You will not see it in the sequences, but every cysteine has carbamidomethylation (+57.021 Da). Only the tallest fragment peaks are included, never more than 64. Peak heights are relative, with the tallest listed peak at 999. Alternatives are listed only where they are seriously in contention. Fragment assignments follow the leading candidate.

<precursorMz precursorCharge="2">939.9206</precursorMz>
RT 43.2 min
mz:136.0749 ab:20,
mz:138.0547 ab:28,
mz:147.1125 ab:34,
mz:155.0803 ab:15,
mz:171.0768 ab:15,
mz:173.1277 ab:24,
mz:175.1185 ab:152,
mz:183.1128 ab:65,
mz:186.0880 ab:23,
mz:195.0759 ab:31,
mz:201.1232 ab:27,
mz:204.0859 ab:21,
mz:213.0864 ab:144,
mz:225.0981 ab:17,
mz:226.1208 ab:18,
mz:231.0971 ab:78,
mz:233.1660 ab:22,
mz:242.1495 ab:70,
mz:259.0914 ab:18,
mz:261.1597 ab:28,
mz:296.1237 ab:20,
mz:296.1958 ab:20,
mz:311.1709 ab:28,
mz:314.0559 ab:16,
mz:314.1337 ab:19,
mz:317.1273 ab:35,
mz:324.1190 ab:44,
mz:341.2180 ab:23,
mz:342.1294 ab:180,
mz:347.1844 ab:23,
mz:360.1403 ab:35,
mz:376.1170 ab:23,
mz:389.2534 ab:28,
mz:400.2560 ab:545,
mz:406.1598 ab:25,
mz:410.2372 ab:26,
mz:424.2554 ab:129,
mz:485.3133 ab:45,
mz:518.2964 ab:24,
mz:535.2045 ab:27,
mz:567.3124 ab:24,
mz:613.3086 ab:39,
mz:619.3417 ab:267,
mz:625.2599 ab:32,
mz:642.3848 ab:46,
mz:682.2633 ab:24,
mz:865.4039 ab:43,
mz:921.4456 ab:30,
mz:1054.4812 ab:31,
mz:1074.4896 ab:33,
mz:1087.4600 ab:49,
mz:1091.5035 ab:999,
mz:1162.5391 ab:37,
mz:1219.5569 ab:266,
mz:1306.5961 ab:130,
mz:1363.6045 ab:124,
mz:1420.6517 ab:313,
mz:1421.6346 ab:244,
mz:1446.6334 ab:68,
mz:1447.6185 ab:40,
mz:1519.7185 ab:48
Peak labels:
ion	m/z
y1+	175.1185
y3+	389.2534
y4+	518.2964
y5+	619.3417
y7+	865.4039
y9+	1091.5035
y10+	1162.5391
y11+	1219.5569
y12+	1306.5961
y13+	1363.6045
y14+	1420.6517
y15+	1519.7185
b2+	231.0971
b3+	360.1403
y9-NH3+	1074.4896
b2-H2O+	213.0864
b3-H2O+	342.1294
int. GAP	226.1208
int. EMD	376.1170
Peptide: ETEVGGSGAPEMDTETLR [99%]
Modified residues: none
Theoretical neutral mass: 1877.8313 Da
Intensity explained: 58%
Bond coverage: 13 of 17
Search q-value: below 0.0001
Neutral mass: 1877.827 Da
Order not shown by the fragments: E1-T2, P10-E11, M12-D13, T16-L17

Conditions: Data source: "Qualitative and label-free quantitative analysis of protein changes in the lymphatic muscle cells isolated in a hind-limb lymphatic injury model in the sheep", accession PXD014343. Origin (species): Ovis aries. Experimental condition: material: primary lymphatic muscle cells (cultured); medium: DMEM high glucose with 10% fetal bovine serum; pooling: cells pooled from three sheep by leg of origin. For digestion, trypsin was used. The peptides were measured on Q Exactive.